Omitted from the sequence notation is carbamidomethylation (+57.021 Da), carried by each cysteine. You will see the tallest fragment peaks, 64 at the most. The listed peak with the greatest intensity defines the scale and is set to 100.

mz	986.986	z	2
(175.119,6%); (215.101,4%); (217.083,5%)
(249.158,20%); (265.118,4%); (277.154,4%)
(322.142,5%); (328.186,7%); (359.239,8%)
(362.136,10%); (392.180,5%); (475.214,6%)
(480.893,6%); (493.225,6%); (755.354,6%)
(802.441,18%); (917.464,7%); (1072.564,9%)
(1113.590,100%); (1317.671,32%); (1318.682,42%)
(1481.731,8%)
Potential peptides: {"LYDTYGFPVDLTNDIAR": "very strong"}
Elemental formula: C90H133N21O29; Cleavages seen: 9 of 16; Protein's organism: Pseudomonas aeruginosa; Measured neutral mass: 1971.957 Da; Order taken from the database: L1-Y2, G6-F7, P8-V9, L11-D14, I15-A16
Fragment ions:
(175.119,6%) y1; (215.101,4%) VD internal; (217.083,5%) DT internal
(249.158,20%) a2; (265.118,4%) TY internal; (277.154,4%) b2
(322.142,5%) none; (328.186,7%) VDL internal; (359.239,8%) y3
(362.136,10%) none; (392.180,5%) b3; (475.214,6%) b4-H2O
(480.893,6%) none; (493.225,6%) b4; (755.354,6%) none
(802.441,18%) y7; (917.464,7%) y8; (1072.564,9%) none
(1113.590,100%) y10; (1317.671,32%) y12; (1318.682,42%) y12 iso1
(1481.731,8%) none

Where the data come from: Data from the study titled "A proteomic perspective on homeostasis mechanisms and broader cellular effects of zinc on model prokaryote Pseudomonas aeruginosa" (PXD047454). Source species: Pseudomonas aeruginosa PAO1. The sample: material: cells; medium: M9 minimal medium; time: 16 h (mid-log phase). Digest: trypsin. Run on Q Exactive.